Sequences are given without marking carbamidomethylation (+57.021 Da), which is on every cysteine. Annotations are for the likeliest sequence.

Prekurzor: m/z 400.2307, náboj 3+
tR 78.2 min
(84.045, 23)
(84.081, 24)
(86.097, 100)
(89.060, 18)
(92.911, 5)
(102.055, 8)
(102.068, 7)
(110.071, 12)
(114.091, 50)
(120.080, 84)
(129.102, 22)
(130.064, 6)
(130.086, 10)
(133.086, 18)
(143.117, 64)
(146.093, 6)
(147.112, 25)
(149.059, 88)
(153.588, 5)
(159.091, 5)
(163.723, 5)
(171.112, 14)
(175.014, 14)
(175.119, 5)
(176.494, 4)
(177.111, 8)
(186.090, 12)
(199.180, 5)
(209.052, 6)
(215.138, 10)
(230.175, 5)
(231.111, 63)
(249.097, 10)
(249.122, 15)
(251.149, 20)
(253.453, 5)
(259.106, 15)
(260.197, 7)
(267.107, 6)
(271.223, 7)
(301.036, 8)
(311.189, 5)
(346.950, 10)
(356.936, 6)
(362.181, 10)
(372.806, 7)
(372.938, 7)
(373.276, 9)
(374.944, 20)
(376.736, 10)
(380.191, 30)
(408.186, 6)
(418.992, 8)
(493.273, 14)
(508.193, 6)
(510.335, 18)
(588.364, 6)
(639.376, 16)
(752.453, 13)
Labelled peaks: 84.045 is imm. E-H2O, 84.081 is imm. K-NH3, 86.097 is imm. L/I, 102.055 is a1, 110.071 is imm. H, 120.080 is imm. F, 129.102 is y1-H2O, 130.086 is y1-NH3, 147.112 is y1, 249.122 is a2, 259.106 is b2-H2O, 260.197 is y2, 311.189 is y5-H2O++, 362.181 is int(LEH-H2O), 373.276 is y3, 376.736 is y6++, 380.191 is int(LEH), 493.273 is int(LLEH), 510.335 is y4, 639.376 is y5, 752.453 is y6
Assignment: EFGLLEHLLK
Confidence: 0.99
Other candidates: none
Mods: none
Formula: C57H91N13O15
Calculated monoisotopic mass: 1197.6758 Da
Cleavages seen: 6 of 9
Neutral mass: 1197.670 Da
Order taken from the database: E1-L4

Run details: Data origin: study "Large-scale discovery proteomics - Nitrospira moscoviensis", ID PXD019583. In terms of species, the sample is from Nitrospira moscoviensis. Sample details: run type: fraction series; strain: M-1; genome: NZ_CP011801.1; material: cells; medium: NOB mineral salts medium with nitrite; setting: membrane bioreactor, steady state; extract: soluble protein fraction, high pH reversed-phase fractionated; fraction: high pH fraction 6. Proteins were digested with trypsin. Instrument of acquisition: Q Exactive.